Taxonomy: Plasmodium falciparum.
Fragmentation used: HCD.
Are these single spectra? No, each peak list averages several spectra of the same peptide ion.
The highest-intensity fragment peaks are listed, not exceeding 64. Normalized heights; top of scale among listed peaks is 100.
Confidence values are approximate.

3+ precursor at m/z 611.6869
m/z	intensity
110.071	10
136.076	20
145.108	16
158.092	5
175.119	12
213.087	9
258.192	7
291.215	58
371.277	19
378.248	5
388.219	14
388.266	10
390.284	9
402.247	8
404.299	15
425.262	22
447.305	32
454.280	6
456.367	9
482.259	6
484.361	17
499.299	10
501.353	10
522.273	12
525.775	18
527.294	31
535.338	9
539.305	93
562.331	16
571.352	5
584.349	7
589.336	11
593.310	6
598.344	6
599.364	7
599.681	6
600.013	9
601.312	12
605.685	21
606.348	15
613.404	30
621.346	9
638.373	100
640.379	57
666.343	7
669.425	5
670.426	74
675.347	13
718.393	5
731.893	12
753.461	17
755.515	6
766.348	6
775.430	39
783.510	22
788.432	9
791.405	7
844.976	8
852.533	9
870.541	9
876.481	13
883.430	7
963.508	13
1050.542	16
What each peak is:
638.373,y5
539.305,y4
670.426,b5
775.430,y6
613.404,b4
425.262,y3
783.510,b6
605.685,p-H2O 3+
371.277,b2
525.775,y9 2+
484.361,b3
1050.542,y9
145.108,tag ion
388.219,y6 2+
675.347,y12 2+
963.508,y8
876.481,y7
522.273,y4-NH3
175.119,y1
731.893,y13 2+
589.336,b10-H2O 2+
110.071,imm. H
456.367,a3
621.346,y5-NH3
788.432,y14 2+
870.541,b7
852.533,b7-H2O
666.343,y12-H2O 2+
258.192,b1
755.515,a6
482.259,y8 2+
598.344,b10 2+
158.092,y1-NH3
Ranking:
* (itraq4)-LLLEGISSTHVNHLR | 99%
Modified residues: an iTRAQ 4-plex tag on the N-terminus
Calculated mass: 1832.0390 Da
Share of listed intensity explained: 61%
Cleavages seen: 13 of 14
Residues whose order the peaks leave open: H13-L14